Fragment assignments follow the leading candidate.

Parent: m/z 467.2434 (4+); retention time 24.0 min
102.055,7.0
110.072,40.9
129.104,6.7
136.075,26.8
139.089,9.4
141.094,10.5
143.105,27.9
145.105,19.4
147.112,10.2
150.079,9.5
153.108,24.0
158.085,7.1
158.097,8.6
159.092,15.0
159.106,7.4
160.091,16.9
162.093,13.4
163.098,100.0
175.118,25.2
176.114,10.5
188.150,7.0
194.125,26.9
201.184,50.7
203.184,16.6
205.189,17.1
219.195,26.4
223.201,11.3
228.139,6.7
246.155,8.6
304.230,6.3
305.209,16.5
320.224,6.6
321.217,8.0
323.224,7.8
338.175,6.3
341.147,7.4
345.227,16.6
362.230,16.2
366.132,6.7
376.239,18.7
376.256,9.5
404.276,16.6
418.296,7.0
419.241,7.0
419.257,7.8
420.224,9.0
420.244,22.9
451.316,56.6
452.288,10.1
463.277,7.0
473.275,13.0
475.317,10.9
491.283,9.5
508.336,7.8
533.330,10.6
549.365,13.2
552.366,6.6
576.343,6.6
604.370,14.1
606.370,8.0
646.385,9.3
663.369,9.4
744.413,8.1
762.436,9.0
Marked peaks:
  175.12 y(1)
  246.16 y(2)
  345.23 y(3)
  473.28 y(4)
  362.23 b(1)
  491.28 b(2)
  663.37 b(4)
  762.44 b(5)
  744.41 b(5)-H2O
  463.28 a(2)
  102.06 E immonium
  110.07 H immonium
Candidate sequences:
1. [+304.2054]-GEATVHMDTFQVAR (99%)
Modified residues: an iTRAQ 8-plex tag on the N-terminus | Precursor error: +2.0 ppm | Intensity explained: 18% | Backbone bonds with an ion: 8 of 13 | Protein: PID domain-containing protein (PID1, A0ABI8A9D7) | Position in protein: 154-167 | Protein's organism: Felis catus | Residues whose order the peaks leave open: A3-T4, H6-F10

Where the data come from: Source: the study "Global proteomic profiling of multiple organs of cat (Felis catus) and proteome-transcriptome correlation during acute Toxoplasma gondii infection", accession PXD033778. The biological source of the sample is Felis catus. Sample details: time: 7 days post-infection. The sample was digested using trypsin. The instrument used was TripleTOF 5600.